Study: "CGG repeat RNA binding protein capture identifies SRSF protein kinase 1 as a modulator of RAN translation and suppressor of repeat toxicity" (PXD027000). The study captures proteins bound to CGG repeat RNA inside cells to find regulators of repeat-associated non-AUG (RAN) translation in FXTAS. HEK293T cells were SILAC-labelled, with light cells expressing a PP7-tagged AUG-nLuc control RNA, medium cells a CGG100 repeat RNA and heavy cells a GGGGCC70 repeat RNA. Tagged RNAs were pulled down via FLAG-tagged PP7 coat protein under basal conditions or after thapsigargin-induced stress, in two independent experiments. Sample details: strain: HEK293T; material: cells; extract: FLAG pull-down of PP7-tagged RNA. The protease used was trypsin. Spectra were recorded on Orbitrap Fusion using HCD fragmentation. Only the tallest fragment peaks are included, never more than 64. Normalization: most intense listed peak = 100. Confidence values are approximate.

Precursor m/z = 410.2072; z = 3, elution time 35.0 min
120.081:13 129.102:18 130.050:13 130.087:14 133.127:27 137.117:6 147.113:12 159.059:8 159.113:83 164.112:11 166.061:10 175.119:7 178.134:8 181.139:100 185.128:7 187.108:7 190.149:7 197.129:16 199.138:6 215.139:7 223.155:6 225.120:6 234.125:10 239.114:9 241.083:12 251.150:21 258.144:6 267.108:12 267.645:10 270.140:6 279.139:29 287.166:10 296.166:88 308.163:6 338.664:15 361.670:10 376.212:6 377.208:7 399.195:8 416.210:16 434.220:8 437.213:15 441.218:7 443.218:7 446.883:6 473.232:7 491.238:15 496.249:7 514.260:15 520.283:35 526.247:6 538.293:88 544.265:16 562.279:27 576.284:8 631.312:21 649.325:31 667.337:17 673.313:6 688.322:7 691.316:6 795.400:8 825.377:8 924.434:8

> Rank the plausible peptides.
DGK(+4.03)EGAEEIDR(+6.02) (0.99)

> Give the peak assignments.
[(181.139, "y1"), (538.293, "y4"), (296.166, "y2"), (520.283, "y4-H2O"), (649.325, "y5-H2O"), (279.139, "y2-NH3"), (562.279, "b6"), (667.337, "y5"), (544.265, "b6-H2O"), (416.210, "b4-H2O"), (491.238, "b5"), (164.112, "y1-NH3"), (287.166, "b3-H2O"), (434.220, "b4"), (795.400, "y7"), (924.434, "y8"), (190.149, "internal GK(+4.03)"), (473.232, "b5-H2O"), (691.316, "b7"), (376.212, "internal GK(+4.03)EG"), (673.313, "b7-H2O")]